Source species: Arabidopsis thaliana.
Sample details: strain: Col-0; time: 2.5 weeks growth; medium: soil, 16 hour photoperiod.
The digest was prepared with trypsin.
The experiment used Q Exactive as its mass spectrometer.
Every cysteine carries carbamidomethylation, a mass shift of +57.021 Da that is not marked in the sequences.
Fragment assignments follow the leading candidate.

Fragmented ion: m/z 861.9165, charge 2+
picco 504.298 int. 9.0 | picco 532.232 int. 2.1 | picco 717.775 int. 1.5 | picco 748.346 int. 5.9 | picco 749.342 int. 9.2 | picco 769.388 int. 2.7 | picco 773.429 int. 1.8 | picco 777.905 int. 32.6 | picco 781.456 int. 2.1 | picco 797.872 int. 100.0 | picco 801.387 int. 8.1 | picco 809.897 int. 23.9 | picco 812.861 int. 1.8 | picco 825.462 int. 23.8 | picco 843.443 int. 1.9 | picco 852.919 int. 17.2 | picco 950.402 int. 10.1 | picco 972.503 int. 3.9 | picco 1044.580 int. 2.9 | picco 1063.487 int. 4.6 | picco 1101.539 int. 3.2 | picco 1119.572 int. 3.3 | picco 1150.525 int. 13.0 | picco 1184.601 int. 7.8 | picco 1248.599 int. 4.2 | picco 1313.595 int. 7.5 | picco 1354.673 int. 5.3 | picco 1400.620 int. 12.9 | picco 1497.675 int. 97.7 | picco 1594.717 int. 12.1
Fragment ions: y6+ 748.346 | y8+ 950.402 | y9+ 1063.487 | y10+ 1150.525 | y11+ 1313.595 | y12+ 1400.620 | y13+ 1497.675 | y13++ 749.342 | y14+ 1594.717 | y14++ 797.872 | b7+ 773.429 | precursor-H2O++ 852.919
Proposed sequence: KPPSYSISDEDLESR
Match probability: 99%
Formula: C73H115N19O29 | Calculated mass: 1721.8108 Da | Precursor mass error: +4.4 ppm | Cleavages seen: 8 of 14 | Species: Arabidopsis thaliana | Observed mass: 1721.818 Da | Residues whose order the peaks leave open: S8-D9, E10-R15